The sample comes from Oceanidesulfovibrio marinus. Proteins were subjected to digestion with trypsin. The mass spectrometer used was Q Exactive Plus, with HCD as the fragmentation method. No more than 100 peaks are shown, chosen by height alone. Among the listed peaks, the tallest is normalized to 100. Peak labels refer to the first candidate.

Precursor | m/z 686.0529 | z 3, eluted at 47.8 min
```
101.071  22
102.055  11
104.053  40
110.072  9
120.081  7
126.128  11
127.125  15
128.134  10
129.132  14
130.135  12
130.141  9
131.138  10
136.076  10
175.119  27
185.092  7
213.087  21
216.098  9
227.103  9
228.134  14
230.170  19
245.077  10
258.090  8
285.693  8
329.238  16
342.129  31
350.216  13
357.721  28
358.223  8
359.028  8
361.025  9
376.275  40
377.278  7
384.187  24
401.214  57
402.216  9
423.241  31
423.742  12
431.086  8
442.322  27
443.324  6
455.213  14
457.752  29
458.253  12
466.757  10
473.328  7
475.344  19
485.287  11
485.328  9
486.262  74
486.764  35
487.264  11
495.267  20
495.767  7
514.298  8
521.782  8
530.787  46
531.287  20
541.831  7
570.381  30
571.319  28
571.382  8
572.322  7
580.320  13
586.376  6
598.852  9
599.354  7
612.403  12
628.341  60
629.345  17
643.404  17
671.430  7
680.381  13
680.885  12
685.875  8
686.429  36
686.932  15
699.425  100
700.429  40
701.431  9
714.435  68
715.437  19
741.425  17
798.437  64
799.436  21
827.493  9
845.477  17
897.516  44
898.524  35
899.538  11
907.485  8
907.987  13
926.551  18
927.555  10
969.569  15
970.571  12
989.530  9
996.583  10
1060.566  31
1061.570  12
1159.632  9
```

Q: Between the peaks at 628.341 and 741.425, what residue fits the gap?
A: Gap 113.084: leucine or isoleucine (L/I), residue mass 113.084.

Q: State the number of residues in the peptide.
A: 20 residues in total.

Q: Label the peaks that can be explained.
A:
102.055: immonium E
104.053: immonium M
126.128: reporter
127.125: reporter
128.134: reporter
129.132: reporter
130.135: reporter
130.141: reporter
131.138: reporter
175.119: y1
216.098: SGA internal
228.134: GAV internal
230.170: whole tag
384.187: y3-NH3
401.214: y3
402.216: y3 13C
485.328: b3
514.298: y4
571.319: y5
572.322: y5 13C
586.376: b4
628.341: y6
629.345: y6 13C
643.404: b5
680.381: p-NH3+++
714.435: b6
715.437: b6 13C
741.425: y7
845.477: b7
897.516: y9
989.530: b9
996.583: y10
1060.566: b10
1061.570: b10 13C
1159.632: b11

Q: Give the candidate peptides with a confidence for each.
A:
1. [TMT6plex]-AALTGAMSGAVVGLGGIPER: 99%
Likely also present: [TMT6plex]-VIQEVQPDELYNLAAQSHVK[TMT6plex] [z=4] - y1 376.275, b2 442.322, y2 475.344, b3 570.381, y3 612.403, b4 699.425, y5 827.493, y6 898.524, b6 926.551, y7 969.569